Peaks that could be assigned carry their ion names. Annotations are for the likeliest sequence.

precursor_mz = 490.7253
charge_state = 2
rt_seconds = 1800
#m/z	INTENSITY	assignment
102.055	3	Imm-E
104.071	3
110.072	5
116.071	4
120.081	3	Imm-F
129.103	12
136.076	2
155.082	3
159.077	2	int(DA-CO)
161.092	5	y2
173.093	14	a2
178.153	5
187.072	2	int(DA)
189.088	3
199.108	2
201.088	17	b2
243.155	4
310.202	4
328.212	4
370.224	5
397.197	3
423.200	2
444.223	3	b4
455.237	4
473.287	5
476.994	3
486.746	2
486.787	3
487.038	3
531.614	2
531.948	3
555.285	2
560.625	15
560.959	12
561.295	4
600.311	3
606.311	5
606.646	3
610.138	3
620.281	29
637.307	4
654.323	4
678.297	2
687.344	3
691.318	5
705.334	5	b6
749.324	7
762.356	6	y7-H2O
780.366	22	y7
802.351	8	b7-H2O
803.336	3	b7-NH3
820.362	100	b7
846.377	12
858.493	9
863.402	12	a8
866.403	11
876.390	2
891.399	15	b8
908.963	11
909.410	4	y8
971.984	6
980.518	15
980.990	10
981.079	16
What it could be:
#1 AESRFNDAA 0.99
Chemical formula: C40H61N13O16
Monoisotopic mass: 979.4359 Da
Error: +0.1 ppm
Intensity explained: 44%
Bond coverage: 6 of 8
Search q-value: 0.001
Protein: Intraflagellar transport protein 122 homolog (IFT122, Q9HBG6)
Protein positions: 907-915
Species: Homo sapiens
Precursor neutral mass: 979.436 Da
Residues the ladder does not order: S3-R4, F5-N6

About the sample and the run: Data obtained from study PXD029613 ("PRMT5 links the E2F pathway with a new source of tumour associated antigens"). The sample analysed here came from Homo sapiens. Prep note: protease digestion skipped. Acquired on Orbitrap Fusion Lumos.